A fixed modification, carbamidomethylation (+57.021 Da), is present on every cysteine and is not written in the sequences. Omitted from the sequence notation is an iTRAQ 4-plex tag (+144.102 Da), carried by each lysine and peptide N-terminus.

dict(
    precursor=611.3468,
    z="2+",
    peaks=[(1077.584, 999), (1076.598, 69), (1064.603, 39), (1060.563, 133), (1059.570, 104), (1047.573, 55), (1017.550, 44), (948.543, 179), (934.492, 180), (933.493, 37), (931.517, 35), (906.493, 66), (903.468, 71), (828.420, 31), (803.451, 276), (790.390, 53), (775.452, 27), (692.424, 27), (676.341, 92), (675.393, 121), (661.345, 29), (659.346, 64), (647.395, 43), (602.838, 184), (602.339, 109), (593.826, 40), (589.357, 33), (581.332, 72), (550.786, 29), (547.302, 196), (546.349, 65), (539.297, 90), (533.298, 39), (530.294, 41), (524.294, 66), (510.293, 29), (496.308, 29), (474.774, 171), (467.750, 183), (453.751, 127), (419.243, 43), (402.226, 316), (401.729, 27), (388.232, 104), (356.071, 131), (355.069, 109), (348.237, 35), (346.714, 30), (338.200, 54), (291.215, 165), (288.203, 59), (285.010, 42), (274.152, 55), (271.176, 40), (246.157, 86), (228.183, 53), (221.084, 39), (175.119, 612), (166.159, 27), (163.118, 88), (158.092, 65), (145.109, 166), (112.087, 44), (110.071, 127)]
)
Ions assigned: 175.119 -> y1; 288.203 -> y2; 419.243 -> y3; 547.302 -> y4; 676.341 -> y5; 948.543 -> y6; 474.774 -> y6 2+; 274.152 -> b1; 546.349 -> b2; 675.393 -> b3; 803.451 -> b4; 402.226 -> b4 2+; 934.492 -> b5; 467.750 -> b5 2+; 1047.573 -> b6; 524.294 -> b6 2+; 158.092 -> y1-NH3; 271.176 -> y2-NH3; 931.517 -> y6-NH3; 246.157 -> a1; 647.395 -> a3; 775.452 -> a4; 906.493 -> a5; 602.339 -> precursor-H2O 2+; 602.838 -> precursor-NH3 2+; 661.345 -> KEQM internal; 112.087 -> Imm-R-NH3; 145.109 -> whole tag
Leading candidate: EKEQMLR [very strong]
Formula: C46[13C]6H92N14[15N]2O15S | Precursor mass error: -0.0 ppm | Matched intensity: 52% | Backbone bonds with an ion: 6 of 6 | Source protein: Ezrin (Ezr, P26040) | Neutral mass: 1220.679 Da | Order taken from the database: none

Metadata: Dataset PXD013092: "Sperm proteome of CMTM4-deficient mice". The specimen is from Mus musculus. Sample conditions: material: sperm; itraq mix: Cmtm4 knockout and wild type. Peptides were generated by digestion with trypsin. Analysis was carried out on Q Exactive.